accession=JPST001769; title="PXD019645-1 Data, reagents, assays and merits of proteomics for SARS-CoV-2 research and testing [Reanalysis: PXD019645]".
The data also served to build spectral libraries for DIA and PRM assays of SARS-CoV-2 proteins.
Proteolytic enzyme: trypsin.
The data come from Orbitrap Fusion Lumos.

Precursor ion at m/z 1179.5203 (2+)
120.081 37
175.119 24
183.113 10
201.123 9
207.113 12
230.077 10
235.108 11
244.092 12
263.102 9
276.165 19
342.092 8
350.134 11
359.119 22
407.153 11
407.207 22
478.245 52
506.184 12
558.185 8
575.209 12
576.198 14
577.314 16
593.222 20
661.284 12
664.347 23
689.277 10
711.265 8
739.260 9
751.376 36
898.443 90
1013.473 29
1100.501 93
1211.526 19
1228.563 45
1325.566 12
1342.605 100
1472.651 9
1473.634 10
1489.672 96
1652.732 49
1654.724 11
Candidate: ISFDNEYFNQSDFSSVAMTR (confidence 0.99)
Chemical formula: C103H148N26O36S; Bond coverage: 15 of 19; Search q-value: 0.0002; Precursor neutral mass: 2357.026 Da; Stretches of unproven order: I1-S2, F3-E6
Interpreted peaks:
175.119 → y1
276.165 → y2
407.207 → y3
478.245 → y4
577.314 → y5
664.347 → y6
751.376 → y7
898.443 → y8
1013.473 → y9
1100.501 → y10
1228.563 → y11
1342.605 → y12
1489.672 → y13
1652.732 → y14
201.123 → b2
1211.526 → y11-NH3
1472.651 → y13-NH3
183.113 → b2-H2O
689.277 → b6-NH3
207.113 → SF-CO internal
230.077 → DN internal
235.108 → SF internal
244.092 → NE internal
263.102 → FD internal
350.134 → SFD internal
359.119 → DNE internal
407.153 → NEY internal
506.184 → FDNE internal
120.081 → imm(F)